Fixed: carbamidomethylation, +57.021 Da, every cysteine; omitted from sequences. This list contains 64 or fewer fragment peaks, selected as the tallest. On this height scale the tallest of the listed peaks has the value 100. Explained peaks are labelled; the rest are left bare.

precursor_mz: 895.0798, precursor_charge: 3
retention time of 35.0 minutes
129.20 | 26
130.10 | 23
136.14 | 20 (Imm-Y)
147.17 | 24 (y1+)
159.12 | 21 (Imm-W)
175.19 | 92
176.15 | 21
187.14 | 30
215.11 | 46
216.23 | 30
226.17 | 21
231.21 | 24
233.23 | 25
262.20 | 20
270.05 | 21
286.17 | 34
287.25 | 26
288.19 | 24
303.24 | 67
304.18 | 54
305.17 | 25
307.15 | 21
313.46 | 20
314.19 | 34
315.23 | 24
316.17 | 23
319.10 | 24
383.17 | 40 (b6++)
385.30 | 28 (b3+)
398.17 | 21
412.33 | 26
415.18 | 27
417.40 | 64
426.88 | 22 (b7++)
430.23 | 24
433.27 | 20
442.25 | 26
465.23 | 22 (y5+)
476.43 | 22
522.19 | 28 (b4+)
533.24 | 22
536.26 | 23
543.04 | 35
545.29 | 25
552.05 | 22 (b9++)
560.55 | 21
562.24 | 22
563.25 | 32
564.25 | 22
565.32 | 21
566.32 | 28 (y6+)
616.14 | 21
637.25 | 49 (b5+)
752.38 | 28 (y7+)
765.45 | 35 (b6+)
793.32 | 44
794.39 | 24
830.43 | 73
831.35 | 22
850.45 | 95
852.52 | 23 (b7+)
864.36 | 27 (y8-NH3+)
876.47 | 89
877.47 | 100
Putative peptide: RVEHN(+0.98)QSYSQAGITETEWTSGSSK
Confidence: toss-up
Next best: none
Neutral mass: 2682.218 Da

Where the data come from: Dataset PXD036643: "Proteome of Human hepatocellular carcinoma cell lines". Sample from Homo sapiens. Conditions of this sample: run type: fraction series; strain: HCCLM3; material: cultured cells; health: hepatocellular carcinoma; medium: DMEM with 10% fetal bovine serum; extract: whole-cell lysate tryptic peptides, high-pH reversed-phase fractionated; fraction: 3. Protein cleavage by trypsin. Tandem mass spectra were obtained on Q Exactive HF by means of HCD fragmentation. Low-resolution MS/MS; allow 0.5 m/z on fragment masses.